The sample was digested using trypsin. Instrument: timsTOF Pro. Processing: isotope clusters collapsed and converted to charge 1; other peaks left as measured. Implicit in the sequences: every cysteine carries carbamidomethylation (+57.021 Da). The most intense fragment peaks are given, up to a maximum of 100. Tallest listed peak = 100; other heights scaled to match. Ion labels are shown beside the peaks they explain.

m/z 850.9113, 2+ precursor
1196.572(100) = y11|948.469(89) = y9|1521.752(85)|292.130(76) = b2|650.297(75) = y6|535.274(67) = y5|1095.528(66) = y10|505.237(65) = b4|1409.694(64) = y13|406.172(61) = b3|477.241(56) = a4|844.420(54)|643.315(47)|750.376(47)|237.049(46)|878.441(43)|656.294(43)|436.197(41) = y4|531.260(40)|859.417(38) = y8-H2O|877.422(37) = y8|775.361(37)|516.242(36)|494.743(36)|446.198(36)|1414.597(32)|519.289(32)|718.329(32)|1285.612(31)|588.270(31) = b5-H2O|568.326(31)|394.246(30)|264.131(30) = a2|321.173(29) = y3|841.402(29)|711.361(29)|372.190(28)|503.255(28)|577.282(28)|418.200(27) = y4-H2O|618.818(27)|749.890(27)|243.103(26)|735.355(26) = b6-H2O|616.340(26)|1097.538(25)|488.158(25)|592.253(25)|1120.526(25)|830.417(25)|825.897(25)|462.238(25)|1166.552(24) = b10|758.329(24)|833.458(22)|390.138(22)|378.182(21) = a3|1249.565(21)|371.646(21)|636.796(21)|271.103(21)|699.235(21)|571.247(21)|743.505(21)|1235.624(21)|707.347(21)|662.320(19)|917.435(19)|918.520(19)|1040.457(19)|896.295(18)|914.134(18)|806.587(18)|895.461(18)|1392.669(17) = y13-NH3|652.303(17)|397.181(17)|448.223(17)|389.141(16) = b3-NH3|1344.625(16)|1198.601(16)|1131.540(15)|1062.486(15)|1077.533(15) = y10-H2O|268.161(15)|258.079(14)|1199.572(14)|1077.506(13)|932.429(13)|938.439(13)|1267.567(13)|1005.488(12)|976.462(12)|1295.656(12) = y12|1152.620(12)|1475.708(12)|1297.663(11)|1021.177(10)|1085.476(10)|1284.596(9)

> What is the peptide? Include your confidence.
YQNVTFAQVDVDSSK (very high, 99%)

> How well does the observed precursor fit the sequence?
m/z calculated: 850.9099. Resulting error: +1.6 ppm.

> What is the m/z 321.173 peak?
m/z 321.173, ion y3, the last 3 residues (SSK), charge 1+.